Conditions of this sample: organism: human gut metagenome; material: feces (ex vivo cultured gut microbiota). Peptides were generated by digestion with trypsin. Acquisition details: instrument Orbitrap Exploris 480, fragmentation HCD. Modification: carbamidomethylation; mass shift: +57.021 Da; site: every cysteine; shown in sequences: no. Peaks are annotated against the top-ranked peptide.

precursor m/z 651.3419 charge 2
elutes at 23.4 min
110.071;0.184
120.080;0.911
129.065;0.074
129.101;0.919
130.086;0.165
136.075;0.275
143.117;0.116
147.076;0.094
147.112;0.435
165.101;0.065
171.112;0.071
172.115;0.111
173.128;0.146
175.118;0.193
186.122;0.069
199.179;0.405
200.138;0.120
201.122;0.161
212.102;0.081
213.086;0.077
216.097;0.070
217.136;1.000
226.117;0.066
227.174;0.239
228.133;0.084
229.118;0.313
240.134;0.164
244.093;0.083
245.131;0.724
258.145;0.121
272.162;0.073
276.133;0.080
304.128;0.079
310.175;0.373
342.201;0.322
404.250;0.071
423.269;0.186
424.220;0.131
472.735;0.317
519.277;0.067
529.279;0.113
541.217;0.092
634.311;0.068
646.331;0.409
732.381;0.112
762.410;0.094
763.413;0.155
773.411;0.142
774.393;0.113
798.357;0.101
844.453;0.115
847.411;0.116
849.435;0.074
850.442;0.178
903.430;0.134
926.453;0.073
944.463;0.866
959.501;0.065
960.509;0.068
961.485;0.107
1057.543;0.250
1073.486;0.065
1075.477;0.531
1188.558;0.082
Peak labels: 129.101: y1-H2O, 130.086: y1-NH3, 147.112: y1, 217.136: a2, 245.131: b2, 258.145: y2-H2O, 404.250: y3, 472.735: y8²⁺, 519.277: y4, 529.279: y9²⁺, 732.381: y6, 847.411: y7, 926.453: y8-H2O, 944.463: y8, 1057.543: y9
Leading candidate: MILPDNVDKEK
Probability correct: 99%
Formula: C56H96N14O19S | Calculated mass: 1300.6697 Da | Intensity explained: 40% | Bonds covered: 7 of 10 | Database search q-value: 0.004 | Termini: one end was not made by the enzyme